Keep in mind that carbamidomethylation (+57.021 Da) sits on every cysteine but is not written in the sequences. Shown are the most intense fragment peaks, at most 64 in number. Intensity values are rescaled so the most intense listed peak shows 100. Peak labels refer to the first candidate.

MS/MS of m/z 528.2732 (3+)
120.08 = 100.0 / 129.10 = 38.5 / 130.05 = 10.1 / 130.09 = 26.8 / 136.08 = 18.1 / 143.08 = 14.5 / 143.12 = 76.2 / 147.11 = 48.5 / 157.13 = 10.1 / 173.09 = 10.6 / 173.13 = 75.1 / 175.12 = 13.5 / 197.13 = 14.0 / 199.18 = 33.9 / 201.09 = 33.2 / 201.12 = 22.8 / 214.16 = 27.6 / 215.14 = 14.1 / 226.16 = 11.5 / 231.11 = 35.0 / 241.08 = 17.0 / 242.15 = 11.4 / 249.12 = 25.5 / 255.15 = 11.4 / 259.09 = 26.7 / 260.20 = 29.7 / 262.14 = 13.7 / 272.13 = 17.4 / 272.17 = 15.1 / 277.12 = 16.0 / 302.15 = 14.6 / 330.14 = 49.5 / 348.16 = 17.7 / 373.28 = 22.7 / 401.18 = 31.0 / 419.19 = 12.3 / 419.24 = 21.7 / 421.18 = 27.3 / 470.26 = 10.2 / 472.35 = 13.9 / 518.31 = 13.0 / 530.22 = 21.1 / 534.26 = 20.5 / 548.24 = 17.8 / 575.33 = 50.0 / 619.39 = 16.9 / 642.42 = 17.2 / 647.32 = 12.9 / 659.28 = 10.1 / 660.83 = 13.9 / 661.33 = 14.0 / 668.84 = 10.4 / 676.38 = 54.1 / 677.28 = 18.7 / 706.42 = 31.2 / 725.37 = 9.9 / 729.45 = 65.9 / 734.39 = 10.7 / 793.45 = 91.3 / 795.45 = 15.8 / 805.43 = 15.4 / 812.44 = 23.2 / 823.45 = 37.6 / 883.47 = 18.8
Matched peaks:
* 147.11 = y1 +K
* 260.20 = y2 +I
* 373.28 = y3 +L
* 472.35 = y4 +V
* 619.39 = y5 +M(ox)
* 706.42 = y6 +S
* 793.45 = y7 +S
* 277.12 = b2 +EF
* 348.16 = b3 +A
* 419.19 = b4 +A
* 548.24 = b5 +E
* 677.28 = b6 +E
* 129.10 = y1-H2O
* 130.09 = y1-NH3
* 642.42 = y6-CH4SO
* 729.45 = y7-CH4SO
* 330.14 = b3-H2O
* 401.18 = b4-H2O
* 249.12 = a2
* 272.13 = int(AAE)
* 421.18 = int(SSM(ox)V)
* 120.08 = F immonium
ID: EFAAEEISSM(ox)VLIK, probability 0.99
Formula: C70H115N15O24S
Intensity explained: 45%
Backbone bonds with an ion: 12 of 13
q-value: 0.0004

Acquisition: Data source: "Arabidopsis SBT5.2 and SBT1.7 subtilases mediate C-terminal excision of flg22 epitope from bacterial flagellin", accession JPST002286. Recorded for this sample: organism: Arabidopsis thaliana; strain: Columbia; material: submerged culture medium; genotype: wild type; medium: B5 liquid medium with 1% sucrose; extract: Lys-C/trypsin digest. Enzyme: trypsin. Fragmentation by HCD; spectra measured on Q Exactive.